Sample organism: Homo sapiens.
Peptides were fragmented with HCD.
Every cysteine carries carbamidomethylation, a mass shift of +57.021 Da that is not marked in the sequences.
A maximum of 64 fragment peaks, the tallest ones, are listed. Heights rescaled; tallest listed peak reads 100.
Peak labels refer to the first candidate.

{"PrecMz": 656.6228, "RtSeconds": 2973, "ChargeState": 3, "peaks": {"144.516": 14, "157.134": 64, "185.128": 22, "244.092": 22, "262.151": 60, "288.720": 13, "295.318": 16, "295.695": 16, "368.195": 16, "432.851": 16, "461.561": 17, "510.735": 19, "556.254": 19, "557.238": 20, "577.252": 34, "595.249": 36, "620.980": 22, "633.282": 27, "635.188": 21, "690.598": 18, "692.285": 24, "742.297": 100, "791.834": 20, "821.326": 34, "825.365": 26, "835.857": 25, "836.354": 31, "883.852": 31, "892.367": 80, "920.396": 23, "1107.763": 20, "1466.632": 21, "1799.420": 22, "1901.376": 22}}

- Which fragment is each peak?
  a(2) at 157.13 | b(2) at 185.13 | y(2) at 262.15 | b(4)-18 at 368.20 | y(14)(3+) at 557.24 | y(5) at 577.25 | y(15)(3+) at 595.25 | y(6) at 692.29 | y(12)(2+) at 742.30 | y(13)(2+) at 791.83 | y(7) at 821.33 | y(15)-17(2+) at 883.85 | y(15)(2+) at 892.37 | y(8) at 920.40

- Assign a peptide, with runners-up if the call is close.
  ALNSVHCEHVEDEGESR
Probability correct: 99%
Other possibilities: n/a